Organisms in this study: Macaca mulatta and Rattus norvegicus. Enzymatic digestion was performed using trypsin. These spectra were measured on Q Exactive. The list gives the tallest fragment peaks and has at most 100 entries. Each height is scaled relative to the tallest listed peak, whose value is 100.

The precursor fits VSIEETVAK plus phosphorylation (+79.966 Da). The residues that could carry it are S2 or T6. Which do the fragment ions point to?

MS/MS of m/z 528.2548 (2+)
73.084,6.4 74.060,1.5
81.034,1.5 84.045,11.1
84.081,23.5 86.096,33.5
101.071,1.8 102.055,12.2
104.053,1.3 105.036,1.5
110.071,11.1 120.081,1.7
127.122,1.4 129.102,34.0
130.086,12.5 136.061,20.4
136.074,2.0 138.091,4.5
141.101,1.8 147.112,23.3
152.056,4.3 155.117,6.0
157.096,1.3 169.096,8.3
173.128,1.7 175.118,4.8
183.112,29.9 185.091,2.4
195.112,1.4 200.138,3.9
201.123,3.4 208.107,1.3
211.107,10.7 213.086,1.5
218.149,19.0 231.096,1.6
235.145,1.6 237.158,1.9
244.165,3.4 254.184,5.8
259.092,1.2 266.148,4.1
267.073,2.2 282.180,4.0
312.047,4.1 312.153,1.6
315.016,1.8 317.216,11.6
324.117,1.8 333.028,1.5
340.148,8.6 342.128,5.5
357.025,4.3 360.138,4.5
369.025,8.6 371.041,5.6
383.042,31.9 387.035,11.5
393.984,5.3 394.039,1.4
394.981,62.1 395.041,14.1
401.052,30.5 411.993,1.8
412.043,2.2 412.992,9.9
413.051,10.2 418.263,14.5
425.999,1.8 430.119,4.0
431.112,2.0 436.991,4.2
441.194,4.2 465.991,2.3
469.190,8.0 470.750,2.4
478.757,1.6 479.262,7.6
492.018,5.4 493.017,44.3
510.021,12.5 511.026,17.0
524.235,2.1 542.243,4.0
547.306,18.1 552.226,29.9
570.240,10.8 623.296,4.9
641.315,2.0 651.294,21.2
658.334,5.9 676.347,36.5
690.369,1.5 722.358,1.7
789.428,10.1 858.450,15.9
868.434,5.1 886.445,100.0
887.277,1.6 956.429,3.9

A fit to y4 at 418.263, y5 at 547.306 and y6 at 676.347 is obtained with S2 and not with T6. The modification lies on S2, hence VS[Phospho]IEETVAK.

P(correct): 0.99
Labelled peaks: 147.112 = y1, 218.149 = y2, 317.216 = y3, 418.263 = y4, 547.306 = y5, 676.347 = y6, 789.428 = y7, 956.429 = y8, 267.073 = b2, 129.102 = y1-H2O, 130.086 = y1-NH3, 200.138 = y2-H2O, 201.123 = y2-NH3, 658.334 = y6-H2O, 858.450 = y8-H3PO4, 169.096 = b2-H3PO4, 282.180 = b3-H3PO4, 641.315 = b6-H3PO4, 479.262 = precursor-H3PO4++, 342.128 = int(EET-H2O), 360.138 = int(EET), 74.060 = imm. T, 84.045 = imm. E-H2O, 84.081 = imm. K-NH3, 86.096 = imm. L/I, 102.055 = imm. E